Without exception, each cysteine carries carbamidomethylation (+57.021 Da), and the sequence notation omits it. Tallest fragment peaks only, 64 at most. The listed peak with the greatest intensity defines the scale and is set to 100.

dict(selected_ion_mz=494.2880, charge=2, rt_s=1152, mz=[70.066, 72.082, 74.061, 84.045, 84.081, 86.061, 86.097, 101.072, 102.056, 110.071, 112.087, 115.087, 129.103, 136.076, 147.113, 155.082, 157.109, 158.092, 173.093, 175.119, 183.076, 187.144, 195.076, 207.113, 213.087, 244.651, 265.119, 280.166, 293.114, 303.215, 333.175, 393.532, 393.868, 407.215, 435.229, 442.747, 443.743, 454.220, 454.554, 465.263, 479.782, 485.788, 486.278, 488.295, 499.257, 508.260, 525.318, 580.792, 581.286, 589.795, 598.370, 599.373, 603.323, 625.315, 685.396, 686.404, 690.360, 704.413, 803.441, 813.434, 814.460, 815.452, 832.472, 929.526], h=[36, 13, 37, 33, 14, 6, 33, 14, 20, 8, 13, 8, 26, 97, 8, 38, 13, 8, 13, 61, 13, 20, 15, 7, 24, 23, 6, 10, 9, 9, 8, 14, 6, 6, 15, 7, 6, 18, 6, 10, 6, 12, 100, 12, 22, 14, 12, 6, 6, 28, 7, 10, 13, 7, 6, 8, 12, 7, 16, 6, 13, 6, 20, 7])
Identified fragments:
y1	175.119
immonium Q-NH3	84.045
immonium L/I	86.097
immonium Q	101.072
y1-H2O	157.109
immonium R-NH3	112.087
y1-NH3	158.092
b5	598.370
b6	685.396
Best hit: RQSIISQR
Assignment confidence: 90%
PTMs: none
Precursor mass error: -0.7 ppm
Share of listed intensity explained: 17%
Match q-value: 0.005

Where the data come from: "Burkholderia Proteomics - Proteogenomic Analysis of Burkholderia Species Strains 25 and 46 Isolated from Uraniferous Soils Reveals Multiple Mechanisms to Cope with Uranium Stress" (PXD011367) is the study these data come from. organism=Burkholderia sp. H5.7(2011). Sample details: strain: SRS-46; genome: SAMN08567954; material: cells; treatment: untreated (no uranium); dose: 0 µM uranium; time: 1 day; medium: 4 M medium with 0.04% yeast extract. The protease here was trypsin. Instrument of acquisition: Q Exactive.